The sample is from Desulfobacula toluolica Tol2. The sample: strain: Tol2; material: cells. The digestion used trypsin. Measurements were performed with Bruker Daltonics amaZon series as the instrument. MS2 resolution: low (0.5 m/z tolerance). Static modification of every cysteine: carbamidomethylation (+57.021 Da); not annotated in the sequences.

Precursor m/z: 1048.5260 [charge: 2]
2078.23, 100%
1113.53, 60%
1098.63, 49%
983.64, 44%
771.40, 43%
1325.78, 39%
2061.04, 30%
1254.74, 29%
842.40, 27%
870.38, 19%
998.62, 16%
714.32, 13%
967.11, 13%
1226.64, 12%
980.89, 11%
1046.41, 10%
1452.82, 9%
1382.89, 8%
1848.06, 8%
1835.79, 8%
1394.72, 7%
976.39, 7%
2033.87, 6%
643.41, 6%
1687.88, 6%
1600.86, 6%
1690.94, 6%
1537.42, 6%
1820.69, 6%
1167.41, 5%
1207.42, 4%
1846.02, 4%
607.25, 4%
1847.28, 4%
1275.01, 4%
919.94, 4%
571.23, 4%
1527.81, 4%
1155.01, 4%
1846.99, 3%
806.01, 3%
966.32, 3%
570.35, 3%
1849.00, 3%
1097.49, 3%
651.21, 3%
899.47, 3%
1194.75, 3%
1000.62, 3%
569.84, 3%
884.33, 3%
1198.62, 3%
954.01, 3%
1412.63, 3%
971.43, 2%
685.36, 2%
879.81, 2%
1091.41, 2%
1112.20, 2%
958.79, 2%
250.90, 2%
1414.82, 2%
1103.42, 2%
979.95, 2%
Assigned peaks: 570.35 (y4), 771.40 (y6 +SN), 870.38 (y7 +V), 983.64 (y8 +L), 1098.63 (y9 +D), 1254.74 (y11 +GV), 1382.89 (y12 +Q), 1600.86 (y14 +FA), 1687.88 (y15 +S), 1846.02 (y17 +GT), 979.95 (y18²⁺ +I), 643.41 (b6), 714.32 (b7 +A), 842.40 (b8 +Q), 899.47 (b9 +G), 998.62 (b10 +V), 1113.53 (b11 +D), 1226.64 (b12 +L), 1325.78 (b13 +V), 1412.63 (b14 +S), 1394.72 (b14-H2O), 1198.62 (a12), 1846.99 (y17 13C)
Matches:
1) HIGTSFAQGVDLVSNYFLK | 99%
Mass error: -17.4 ppm
Explained intensity: 57%
Order not fixed by the main ion series: G3-T4, Y16-K19